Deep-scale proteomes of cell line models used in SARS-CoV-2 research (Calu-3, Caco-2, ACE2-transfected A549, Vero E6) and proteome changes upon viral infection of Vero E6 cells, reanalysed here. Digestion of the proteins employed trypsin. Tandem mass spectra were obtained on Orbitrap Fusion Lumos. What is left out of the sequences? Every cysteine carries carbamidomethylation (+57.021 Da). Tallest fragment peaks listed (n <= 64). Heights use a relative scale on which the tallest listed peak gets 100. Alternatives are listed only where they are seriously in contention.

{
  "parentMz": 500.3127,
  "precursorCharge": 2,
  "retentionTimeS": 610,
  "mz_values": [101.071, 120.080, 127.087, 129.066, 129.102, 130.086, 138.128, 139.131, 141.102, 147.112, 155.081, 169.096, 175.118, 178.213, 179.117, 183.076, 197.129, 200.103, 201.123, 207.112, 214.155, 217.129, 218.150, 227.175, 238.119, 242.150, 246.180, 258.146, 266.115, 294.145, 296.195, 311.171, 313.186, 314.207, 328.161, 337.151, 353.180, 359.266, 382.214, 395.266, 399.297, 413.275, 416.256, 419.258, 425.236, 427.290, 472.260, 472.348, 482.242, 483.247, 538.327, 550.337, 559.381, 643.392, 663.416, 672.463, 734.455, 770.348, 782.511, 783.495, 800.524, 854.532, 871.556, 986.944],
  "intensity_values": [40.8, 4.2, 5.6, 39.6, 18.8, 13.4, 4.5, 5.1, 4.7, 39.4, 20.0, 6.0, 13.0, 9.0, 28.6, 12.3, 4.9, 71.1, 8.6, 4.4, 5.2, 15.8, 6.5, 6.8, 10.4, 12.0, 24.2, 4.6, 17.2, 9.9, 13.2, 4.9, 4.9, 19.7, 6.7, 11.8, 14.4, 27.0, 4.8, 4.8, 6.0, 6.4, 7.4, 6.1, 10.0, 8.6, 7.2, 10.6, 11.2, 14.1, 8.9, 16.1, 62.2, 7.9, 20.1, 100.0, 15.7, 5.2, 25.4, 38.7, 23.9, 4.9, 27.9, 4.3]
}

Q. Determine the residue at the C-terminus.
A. Residue: lysine (K).

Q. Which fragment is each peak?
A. 147.112 -> y1 | 246.180 -> y2 | 359.266 -> y3 | 472.348 -> y4 | 559.381 -> y5 | 672.463 -> y6 | 800.524 -> y7 | 871.556 -> y8 | 129.066 -> b2 | 200.103 -> b3 | 328.161 -> b4 | 129.102 -> y1-H2O | 130.086 -> y1-NH3 | 782.511 -> y7-H2O | 783.495 -> y7-NH3 | 854.532 -> y8-NH3 | 101.071 -> a2 | 201.123 -> LS internal | 214.155 -> QL-CO internal | 227.175 -> IL internal | 242.150 -> QL internal | 296.195 -> LSI-H2O internal | 313.186 -> AQL internal | 314.207 -> LSI internal | 413.275 -> SILV internal | 427.290 -> LSIL internal

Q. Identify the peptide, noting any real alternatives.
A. GAAQLSILVK
Probability correct: 0.99

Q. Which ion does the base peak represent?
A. At m/z 672.463 the ion is y6, which denotes the last 6 residues (LSILVK), charge 1+.

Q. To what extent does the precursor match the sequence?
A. The calculated value is m/z 500.3135, and the resulting error is -1.6 ppm.

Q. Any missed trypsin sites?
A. Missed cleavages: none.